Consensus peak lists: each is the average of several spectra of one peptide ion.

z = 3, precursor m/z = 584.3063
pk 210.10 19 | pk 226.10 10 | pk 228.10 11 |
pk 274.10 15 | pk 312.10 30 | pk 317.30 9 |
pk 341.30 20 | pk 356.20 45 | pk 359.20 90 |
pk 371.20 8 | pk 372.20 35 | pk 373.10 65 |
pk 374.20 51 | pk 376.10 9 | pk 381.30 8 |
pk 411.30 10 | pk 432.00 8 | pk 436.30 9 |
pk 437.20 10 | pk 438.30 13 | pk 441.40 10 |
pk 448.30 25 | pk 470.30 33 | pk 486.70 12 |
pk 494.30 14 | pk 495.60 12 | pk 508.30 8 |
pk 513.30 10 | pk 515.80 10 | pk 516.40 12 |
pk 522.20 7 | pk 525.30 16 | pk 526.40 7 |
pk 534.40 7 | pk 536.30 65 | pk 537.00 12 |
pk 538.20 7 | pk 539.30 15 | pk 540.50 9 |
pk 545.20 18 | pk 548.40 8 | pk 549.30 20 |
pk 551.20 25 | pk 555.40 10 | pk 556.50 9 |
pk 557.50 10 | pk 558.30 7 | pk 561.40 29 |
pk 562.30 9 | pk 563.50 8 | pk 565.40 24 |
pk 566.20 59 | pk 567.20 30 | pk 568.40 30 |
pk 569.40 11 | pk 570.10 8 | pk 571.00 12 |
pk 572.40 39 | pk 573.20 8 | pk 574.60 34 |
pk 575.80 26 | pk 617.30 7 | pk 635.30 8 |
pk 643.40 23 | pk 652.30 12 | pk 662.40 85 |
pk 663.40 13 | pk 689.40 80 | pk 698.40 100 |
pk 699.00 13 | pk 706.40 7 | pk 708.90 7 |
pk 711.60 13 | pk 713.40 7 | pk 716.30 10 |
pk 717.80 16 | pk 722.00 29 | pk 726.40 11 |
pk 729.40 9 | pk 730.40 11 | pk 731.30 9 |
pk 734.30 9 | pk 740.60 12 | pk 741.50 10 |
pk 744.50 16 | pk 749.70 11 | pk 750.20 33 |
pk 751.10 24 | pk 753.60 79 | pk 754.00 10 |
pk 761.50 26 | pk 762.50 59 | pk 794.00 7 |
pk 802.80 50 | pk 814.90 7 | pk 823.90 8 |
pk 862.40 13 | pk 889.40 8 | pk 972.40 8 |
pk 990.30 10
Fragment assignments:
317.30	y3 +AVK
448.30	y4 +M
561.40	y5 +L
662.40	y6 +T
761.50	y7 +V
381.30	y7^2
432.00	y8^2 +T
513.30	y9^2 +Y
698.40	y13^2
762.50	y14^2 +Q
228.10	b2 +NL
356.20	b3 +Q
726.40	b7
889.40	b8 +Y
545.20	b10^2 +TV
652.30	b12^2 +TL
717.80	b13^2 +M
753.60	b14^2 +A
802.80	b15^2 +V
972.40	b9-H2O
536.30	b10-H2O^2
708.90	b13-H2O^2
794.00	b15-H2O^2
436.30	b4-NH3 or b8-H2O^2
744.50	y7-NH3 or b14-H2O^2
562.30	y5+i
663.40	y6+i
Peptide call: NLQPGSEYTVTLMAVK
Probability: 0.99
Monoisotopic mass: 1749.8971 Da | Bond coverage: 11 of 15 | Protein: Fibronectin (Fn1, P04937) | Position in protein: 1054-1069

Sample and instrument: The biological source of the sample is Rattus norvegicus. Fragmented by CID. Low-resolution MS/MS; allow 0.5 m/z on fragment masses.